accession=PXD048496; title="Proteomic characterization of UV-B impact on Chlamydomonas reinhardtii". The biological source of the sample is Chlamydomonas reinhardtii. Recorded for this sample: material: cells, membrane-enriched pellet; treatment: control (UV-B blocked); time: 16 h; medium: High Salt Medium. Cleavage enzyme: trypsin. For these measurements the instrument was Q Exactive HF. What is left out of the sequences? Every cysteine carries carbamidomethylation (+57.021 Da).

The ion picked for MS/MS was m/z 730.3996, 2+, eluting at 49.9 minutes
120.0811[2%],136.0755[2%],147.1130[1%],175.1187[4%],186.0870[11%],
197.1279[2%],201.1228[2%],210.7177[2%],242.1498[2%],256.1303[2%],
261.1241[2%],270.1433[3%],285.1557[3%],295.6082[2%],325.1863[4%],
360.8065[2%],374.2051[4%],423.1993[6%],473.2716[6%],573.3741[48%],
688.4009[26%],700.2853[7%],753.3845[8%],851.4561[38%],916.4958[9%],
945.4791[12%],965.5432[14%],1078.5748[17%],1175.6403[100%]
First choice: GQVPNIYN[Deamidated]ALTIR
Posterior probability: 99%
Formula: C65H106N18O20
Calculated monoisotopic mass: 1458.7831 Da
Precursor error: +1.1 ppm
Protein match: ATP synthase subunit beta, chloroplastic (atpB, P06541)
Organism: Chlamydomonas reinhardtii
Observed mass: 1458.785 Da
Residues the ladder does not order: G1-Q2, N5-I6, A9-I12
Ions assigned: 136.0755 (imm(Y)); 175.1187 (y1); 186.0870 (b2); 197.1279 (internal VP); 285.1557 (b3); 325.1863 (internal QVP); 573.3741 (y5); 688.4009 (y6); 851.4561 (y7); 1078.5748 (y9); 1175.6403 (y10)